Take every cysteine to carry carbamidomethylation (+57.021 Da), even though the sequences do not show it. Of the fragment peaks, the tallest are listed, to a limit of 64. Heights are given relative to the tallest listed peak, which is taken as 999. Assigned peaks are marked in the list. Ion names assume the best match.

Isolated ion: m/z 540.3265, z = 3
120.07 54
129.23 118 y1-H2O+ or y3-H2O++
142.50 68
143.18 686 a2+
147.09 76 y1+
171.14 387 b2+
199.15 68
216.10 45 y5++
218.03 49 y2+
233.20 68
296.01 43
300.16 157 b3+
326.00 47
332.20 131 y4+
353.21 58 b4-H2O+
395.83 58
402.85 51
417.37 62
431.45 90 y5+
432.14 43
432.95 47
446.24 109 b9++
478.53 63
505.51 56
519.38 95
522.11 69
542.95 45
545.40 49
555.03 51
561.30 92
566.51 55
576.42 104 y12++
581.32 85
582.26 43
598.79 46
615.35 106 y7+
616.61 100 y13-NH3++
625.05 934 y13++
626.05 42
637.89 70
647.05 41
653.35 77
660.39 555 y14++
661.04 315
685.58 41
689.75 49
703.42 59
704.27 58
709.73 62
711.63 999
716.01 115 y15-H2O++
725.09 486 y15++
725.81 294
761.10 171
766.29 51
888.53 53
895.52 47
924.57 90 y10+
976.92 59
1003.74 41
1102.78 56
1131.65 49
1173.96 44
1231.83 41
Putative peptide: GLEAPARPVIAIVGGAK (confidence 0.99)
Elemental formula: C73H127N21O20
Monoisotopic mass: 1617.9566 Da
Cleavages seen: 11 of 16
From protein: Phosphoglycerate kinase (pgk, A9W5A7)
Organism: Methylorubrum extorquens

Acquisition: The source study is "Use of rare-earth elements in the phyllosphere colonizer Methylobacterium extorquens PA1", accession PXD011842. The biological material was derived from Methylorubrum extorquens PA1. The sample: strain: PA1; material: bacterial cells; setting: in planta (Arabidopsis thaliana phyllosphere). The protein sample was treated with trypsin for digestion. Fragment spectra were generated by HCD and measured on Orbitrap Fusion. Fragments were measured at unit resolution, so match them within 0.5 m/z.